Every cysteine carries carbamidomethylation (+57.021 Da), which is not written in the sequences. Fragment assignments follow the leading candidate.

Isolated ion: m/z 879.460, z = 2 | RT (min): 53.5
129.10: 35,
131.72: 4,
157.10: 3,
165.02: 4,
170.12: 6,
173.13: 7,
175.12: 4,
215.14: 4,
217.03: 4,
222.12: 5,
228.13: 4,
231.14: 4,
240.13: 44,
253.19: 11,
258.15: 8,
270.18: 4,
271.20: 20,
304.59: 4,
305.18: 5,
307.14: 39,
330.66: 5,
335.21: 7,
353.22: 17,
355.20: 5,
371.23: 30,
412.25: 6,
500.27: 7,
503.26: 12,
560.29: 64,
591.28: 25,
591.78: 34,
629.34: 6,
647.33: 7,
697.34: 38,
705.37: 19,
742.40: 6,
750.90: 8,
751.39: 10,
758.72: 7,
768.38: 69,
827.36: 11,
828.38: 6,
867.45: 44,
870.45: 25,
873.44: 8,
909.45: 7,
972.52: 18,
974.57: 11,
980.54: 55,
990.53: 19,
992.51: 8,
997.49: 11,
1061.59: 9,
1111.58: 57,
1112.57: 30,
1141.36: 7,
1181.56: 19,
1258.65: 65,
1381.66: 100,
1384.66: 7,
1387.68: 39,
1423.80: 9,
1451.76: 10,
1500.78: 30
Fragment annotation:
ion	m/z
y2 +CK	307.14
y4 +PV	503.26
y5 +G	560.29
y6 +H	697.34
y7 +A	768.38
y8 +V	867.45
y9 +L	980.54
y10 +M	1111.58
y11 +F	1258.65
y12 +E	1387.68
y13 +L	1500.78
y13++	750.90
b2 +EK	258.15
b3 +L	371.23
b4 +E	500.27
b8	990.53
b13	1451.76
y1-H2O	129.10
b2-H2O	240.13
b3-H2O	353.22
b7-H2O	873.44
b8-H2O	972.52
precursor-H2O++	870.45
Candidate peptides:
1. EKLEFMLVAHGPVCK: 99%
PTMs: only the fixed ones | Elemental formula: C79H128N20O21S2 | Monoisotopic mass: 1756.9004 Da | Intensity explained: 61% | Protein match: Fos-related antigen 2 (FOSL2, P15408) | Location: 178-192

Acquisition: Species: Homo sapiens. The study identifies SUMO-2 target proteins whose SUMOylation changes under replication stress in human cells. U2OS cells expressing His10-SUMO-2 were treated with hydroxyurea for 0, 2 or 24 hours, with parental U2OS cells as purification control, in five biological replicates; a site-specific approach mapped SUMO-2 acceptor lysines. The sample: strain: U2OS; treatment: untreated; time: 0 h; extract: His10-SUMO-2 conjugate purification (denaturing). The protease here was trypsin. The data were collected using HCD fragmentation.